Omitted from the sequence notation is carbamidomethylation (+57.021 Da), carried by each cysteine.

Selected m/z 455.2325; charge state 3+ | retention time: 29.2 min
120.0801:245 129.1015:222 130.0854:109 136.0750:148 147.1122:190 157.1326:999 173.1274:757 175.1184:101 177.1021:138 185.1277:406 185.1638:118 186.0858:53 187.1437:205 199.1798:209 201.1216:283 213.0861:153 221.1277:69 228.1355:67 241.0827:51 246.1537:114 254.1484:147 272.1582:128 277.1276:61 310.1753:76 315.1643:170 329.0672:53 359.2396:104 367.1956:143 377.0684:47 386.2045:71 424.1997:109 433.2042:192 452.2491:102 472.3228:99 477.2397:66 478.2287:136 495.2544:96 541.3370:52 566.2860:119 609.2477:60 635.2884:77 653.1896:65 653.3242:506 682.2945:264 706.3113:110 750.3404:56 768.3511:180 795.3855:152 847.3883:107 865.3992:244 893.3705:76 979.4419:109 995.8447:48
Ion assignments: 129.1015 [y1-H2O] | 130.0854 [y1-NH3] | 136.0750 [immonium Y] | 147.1122 [y1] | 157.1326 [a2] | 173.1274 [internal IS-CO] | 185.1277 [b2] | 186.0858 [internal QG] | 201.1216 [internal IS] | 213.0861 [internal PD] | 228.1355 [internal IN] | 254.1484 [b3-H2O] | 272.1582 [b3] | 310.1753 [y2] | 315.1643 [internal SIN] | 367.1956 [y3] | 424.1997 [y8-H2O++] | 433.2042 [y8++] | 478.2287 [y4-NH3] | 495.2544 [y4] | 566.2860 [y5] | 653.3242 [y6] | 750.3404 [y7-H2O] | 768.3511 [y7] | 847.3883 [y8-H2O] | 865.3992 [y8] | 979.4419 [y9]
Putative IDs: {"AISINPDSAQGYK": 0.99}
Elemental formula: C59H94N16O21
Monoisotopic mass: 1362.6779 Da
Precursor mass error: -1.7 ppm
Share of listed intensity explained: 68%
Bond coverage: 11 of 12
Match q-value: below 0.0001
Protein match: STI1 domain-containing protein (hip-1, G5EE04)
Position in protein: 175-187
Species: Caenorhabditis elegans
Measured neutral mass: 1362.676 Da
Residues whose order the peaks leave open: A1-I2

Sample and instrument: Source species: Caenorhabditis elegans. The sample: material: embryos; treatment: heat stress (26 °C); extract: GFP-Trap immunoprecipitation. Digestion was done with trypsin. Spectra were recorded on Orbitrap Exploris 480 using HCD fragmentation.